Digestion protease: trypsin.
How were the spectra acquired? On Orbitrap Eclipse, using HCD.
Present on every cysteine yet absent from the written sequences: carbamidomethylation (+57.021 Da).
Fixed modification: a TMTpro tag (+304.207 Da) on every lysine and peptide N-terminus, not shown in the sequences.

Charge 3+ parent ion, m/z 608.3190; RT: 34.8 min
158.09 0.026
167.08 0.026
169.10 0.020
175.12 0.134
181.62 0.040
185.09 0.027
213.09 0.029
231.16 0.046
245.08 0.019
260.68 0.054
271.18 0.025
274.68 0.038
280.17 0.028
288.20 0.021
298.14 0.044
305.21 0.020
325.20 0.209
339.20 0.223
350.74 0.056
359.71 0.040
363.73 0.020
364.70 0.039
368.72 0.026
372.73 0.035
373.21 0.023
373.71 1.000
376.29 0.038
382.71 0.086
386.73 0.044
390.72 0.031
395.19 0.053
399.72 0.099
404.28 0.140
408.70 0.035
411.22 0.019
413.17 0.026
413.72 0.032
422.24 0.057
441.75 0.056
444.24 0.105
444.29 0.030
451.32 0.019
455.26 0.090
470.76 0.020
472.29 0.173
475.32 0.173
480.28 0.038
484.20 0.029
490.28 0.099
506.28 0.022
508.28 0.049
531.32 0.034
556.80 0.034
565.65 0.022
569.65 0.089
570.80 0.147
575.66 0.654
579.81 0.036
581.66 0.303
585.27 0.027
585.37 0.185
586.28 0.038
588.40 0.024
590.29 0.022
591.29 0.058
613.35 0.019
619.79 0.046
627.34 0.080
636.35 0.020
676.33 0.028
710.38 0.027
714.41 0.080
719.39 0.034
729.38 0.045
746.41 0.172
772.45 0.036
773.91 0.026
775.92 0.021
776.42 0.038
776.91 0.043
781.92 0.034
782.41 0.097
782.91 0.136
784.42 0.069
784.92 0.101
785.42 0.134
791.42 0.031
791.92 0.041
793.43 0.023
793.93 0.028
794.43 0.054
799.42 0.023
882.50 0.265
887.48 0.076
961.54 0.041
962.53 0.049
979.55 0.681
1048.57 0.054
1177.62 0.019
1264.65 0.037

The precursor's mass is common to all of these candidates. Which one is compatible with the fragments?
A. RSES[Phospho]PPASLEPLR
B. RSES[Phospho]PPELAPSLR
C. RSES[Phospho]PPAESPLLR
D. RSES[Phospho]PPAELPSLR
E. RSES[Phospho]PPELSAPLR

RSES[Phospho]PPAELPSLR, candidate D. Matching the b and y ions to the spectrum gives 10 for A, 11 for B, 12 for C, 14 for D and 9 for E.

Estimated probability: 99%
Peak annotations:
m/z 175.12: y1 +R
m/z 288.20: y2 +L
m/z 472.29: y4 +PS
m/z 585.37: y5 +L
m/z 714.41: y6 +E
m/z 882.50: y8 +PA
m/z 441.75: y8^2+
m/z 979.55: y9 +P
m/z 490.28: y9^2+
m/z 231.16: b1^2+ +R
m/z 274.68: b2^2+ +S
m/z 339.20: b3^2+ +E
m/z 619.79: b8^2+
m/z 676.33: b9^2+ +L
m/z 158.09: y1-17
m/z 271.18: y2-17
m/z 455.26: y4-17
m/z 961.54: y9-18
m/z 962.53: y9-17
m/z 1048.57: y10-98
m/z 1177.62: y11-98
m/z 1264.65: y12-98
m/z 531.32: b2-17
m/z 746.41: b4-98
m/z 373.71: b4-98^2+
m/z 422.24: b5-98^2+
m/z 470.76: b6-98^2+
m/z 506.28: b7-98^2+
m/z 570.80: b8-98^2+
m/z 627.34: b9-98^2+
m/z 719.39: b11-98^2+
m/z 575.66: prec-98^3+
m/z 167.08: int. PS-18
m/z 169.10: int. PA
m/z 185.09: int. PS
m/z 298.14: int. PAE
m/z 395.19: int. PPAE
m/z 411.22: int. PAEL
m/z 508.28: int. PPAEL
m/z 305.21: cleaved tag